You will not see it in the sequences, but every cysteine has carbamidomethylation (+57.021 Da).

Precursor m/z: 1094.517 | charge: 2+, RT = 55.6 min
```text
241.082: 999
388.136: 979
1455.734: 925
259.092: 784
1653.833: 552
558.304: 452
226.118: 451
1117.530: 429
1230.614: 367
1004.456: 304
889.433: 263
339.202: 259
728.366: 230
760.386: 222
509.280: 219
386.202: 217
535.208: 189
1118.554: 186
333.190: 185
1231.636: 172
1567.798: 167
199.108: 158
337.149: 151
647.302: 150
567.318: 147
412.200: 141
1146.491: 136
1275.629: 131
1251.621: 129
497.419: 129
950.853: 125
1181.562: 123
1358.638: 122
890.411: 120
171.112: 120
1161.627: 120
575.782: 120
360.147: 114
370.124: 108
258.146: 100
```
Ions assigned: 647.302 [y5+], 760.386 [y6+ +L], 889.433 [y7+ +E], 1004.456 [y8+ +D], 1117.530 [y9+ +L], 1230.614 [y10+ +L], 1455.734 [y12+ +PQ], 728.366 [y12++], 1653.833 [y14+ +PT], 259.092 [b2+ +[+42.0106]-SE], 388.136 [b3+ +E], 535.208 [b4+ +F], 258.146 [y2-NH3+], 386.202 [y3-NH3+], 241.082 [b2-H2O+], 370.124 [b3-H2O+], 171.112 [int(PT-CO)], 199.108 [int(PT)], 226.118 [int(PQ)], 339.202 [int(PQL)], 567.318 [int(PQLLD)]
Leading candidate: [+42.0106]-SEEFPTPQLLDELEDQQK
Certainty: very strong, 99%
Modifications: acetylation on the N-terminus
Monoisotopic mass: 2187.0219 Da
Intensity explained: 72%
Bond coverage: 10 of 17
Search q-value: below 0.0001
Protein match: Carrier protein YMC2, mitochondrial (YMC2, P38087)
Position in protein: 2-19
Taxon: Saccharomyces cerevisiae
Order not fixed by the main ion series: S1-E2, P5-T6, P7-Q8, E14-K18

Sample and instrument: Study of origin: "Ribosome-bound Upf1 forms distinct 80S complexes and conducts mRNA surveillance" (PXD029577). Organism(s): Saccharomyces cerevisiae. Recorded for this sample: method: Orbitrap Fusion Lumos, C-terminal FLAG tag dataset. The peptides result from digestion with trypsin.